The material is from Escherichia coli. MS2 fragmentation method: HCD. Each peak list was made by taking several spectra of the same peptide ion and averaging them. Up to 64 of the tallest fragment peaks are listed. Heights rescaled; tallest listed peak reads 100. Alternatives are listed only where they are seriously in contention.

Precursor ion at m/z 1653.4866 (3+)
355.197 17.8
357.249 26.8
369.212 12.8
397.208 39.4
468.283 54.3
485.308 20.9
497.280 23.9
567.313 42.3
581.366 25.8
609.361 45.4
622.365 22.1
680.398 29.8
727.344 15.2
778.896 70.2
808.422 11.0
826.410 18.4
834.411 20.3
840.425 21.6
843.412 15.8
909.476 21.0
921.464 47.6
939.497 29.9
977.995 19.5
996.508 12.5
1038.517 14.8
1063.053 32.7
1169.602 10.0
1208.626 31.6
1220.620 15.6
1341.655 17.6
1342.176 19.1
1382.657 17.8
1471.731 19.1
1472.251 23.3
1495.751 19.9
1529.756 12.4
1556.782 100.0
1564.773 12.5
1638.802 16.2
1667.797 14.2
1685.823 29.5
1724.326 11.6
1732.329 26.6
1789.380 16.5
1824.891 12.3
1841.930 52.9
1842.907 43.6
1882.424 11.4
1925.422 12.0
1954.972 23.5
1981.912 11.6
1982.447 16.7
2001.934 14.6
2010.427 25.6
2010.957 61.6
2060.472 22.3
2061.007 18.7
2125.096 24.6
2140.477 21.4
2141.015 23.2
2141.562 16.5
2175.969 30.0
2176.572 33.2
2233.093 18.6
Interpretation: LPDAVIAC[Carbamidomethyl]VGGGSNAIGMFADFINETNVGLIGVEPGGHGIETGEHGAPLK
Conf.: probable, 90%
Also possible: none
PTMs: carbamidomethylation on C8; Molecular formula: C217H341N59O70S2; Share of listed intensity explained: 76%; Source protein: Tryptophan synthase beta chain (trpB, P0A879)
Annotated peaks: 357.249 y3+; 369.212 a4+; 397.208 b4+; 468.283 y5-NH3+; 485.308 y5+; 567.313 y11-H2O++; 581.366 a6+; 609.361 b6+; 622.365 y6+; 680.398 b7+; 778.896 y16++; 808.422 y8+; 834.411 y17-H2O++; 840.425 b8+; 843.412 y17++; 909.476 y9+; 921.464 y19++; 939.497 b9+; 977.995 y20++; 996.508 b10+; 1038.517 y10+; 1063.053 y22++; 1169.602 y24++; 1208.626 y12+; 1341.655 y27++; 1342.176 y27++ iso1; 1382.657 b15+; 1471.731 y29++; 1472.251 y29++ iso1; 1495.751 b16+; 1556.782 y16+; 1564.773 y31++; 1667.797 y17-H2O+; 1685.823 y17+; 1732.329 y34++; 1824.891 y19-NH3+; 1841.930 y19+; 1842.907 y19+ iso1; 1954.972 y20+; 2001.934 y41-NH3++; 2010.427 y41++; 2010.957 y41++ iso1; 2125.096 y22+